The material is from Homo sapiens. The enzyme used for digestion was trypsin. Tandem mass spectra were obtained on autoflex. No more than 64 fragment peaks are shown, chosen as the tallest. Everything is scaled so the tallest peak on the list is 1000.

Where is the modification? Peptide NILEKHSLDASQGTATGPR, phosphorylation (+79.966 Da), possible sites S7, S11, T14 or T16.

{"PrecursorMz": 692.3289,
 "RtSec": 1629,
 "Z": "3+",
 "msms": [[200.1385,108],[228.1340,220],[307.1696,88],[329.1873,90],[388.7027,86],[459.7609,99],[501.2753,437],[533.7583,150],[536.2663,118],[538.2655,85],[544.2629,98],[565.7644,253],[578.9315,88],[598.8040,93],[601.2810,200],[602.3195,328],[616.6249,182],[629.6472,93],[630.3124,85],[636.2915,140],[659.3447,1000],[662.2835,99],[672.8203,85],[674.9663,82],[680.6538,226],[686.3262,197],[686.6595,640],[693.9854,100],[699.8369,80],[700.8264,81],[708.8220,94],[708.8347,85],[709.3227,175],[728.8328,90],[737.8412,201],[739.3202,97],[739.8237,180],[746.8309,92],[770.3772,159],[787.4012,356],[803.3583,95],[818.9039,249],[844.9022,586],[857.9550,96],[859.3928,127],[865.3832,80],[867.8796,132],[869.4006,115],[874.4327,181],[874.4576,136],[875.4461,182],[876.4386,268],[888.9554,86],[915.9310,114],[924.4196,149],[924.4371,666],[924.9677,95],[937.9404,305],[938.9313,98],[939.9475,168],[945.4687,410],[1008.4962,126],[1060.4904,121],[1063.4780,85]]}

The modification is located at S7, i.e. NILEKHS[Phospho]LDASQGTATGPR. The ion evidence from b9 2+ at 565.7644, b10 2+ at 601.2810 and y10 at 945.4687 matches a modified S7 and not a modification on S11. Supporting ion data: y7 at 659.3447, y8 at 787.4012 and y10 at 945.4687. Fit: S7, not T14. ion(s): y5 at 501.2753, y7 at 659.3447 and y10 at 945.4687 | fits: S7 | does not fit: T16.

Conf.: 99%
Ions assigned: 659.3447: y7, 924.4371: y17 2+, 686.6595: p-NH3 3+, 501.2753: y5, 945.4687: y10, 787.4012: y8, 602.3195: y6, 565.7644: b9 2+, 818.9039: y16-H3PO4 2+, 228.1340: b2, 601.2810: b10 2+, 686.3262: p-H2O 3+, 616.6249: y17 3+, 875.4461: y17-H3PO4 2+, 874.4327: y9, 770.3772: y8-NH3, 636.2915: b11-NH3 2+, 867.8796: y16 2+, 859.3928: y16-NH3 2+, 1060.4904: y11, 915.9310: y17-NH3 2+, 200.1385: a2, 662.2835: y13-NH3 2+, 739.3202: y14 2+, 803.3583: y15 2+, 728.8328: b13-NH3 2+, 329.1873: y3, 578.9315: y16 3+, 708.8347: b12 2+, 699.8369: b12-H2O 2+, 865.3832: b16-NH3 2+